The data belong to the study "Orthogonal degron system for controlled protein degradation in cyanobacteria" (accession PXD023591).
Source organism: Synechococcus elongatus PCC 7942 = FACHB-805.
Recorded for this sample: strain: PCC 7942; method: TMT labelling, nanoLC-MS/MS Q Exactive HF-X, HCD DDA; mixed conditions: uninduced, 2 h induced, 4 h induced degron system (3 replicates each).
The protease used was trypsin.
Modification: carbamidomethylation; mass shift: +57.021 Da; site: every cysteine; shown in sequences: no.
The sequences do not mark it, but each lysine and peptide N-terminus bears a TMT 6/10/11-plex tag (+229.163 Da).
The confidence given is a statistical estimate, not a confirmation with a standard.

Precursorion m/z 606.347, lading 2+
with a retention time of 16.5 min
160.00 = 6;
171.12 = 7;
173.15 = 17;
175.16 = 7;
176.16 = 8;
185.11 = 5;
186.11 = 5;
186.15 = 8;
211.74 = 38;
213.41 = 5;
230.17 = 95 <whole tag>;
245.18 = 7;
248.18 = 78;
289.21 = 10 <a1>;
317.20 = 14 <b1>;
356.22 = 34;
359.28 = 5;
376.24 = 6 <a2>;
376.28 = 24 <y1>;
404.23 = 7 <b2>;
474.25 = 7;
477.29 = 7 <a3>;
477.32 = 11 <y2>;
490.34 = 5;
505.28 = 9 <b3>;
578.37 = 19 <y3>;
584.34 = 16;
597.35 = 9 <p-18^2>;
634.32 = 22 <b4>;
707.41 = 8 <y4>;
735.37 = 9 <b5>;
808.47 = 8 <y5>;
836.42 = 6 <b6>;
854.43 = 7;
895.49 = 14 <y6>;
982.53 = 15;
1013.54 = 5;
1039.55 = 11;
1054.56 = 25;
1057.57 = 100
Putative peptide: SSTETTK
Chance of being right: 99%
Mods: only the fixed ones | Calculated monoisotopic mass: 1210.6811 Da | Explained intensity: 40% | Backbone bonds with an ion: 6 of 6 | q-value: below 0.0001 | Neutral mass: 1210.679 Da | Order taken from the database: none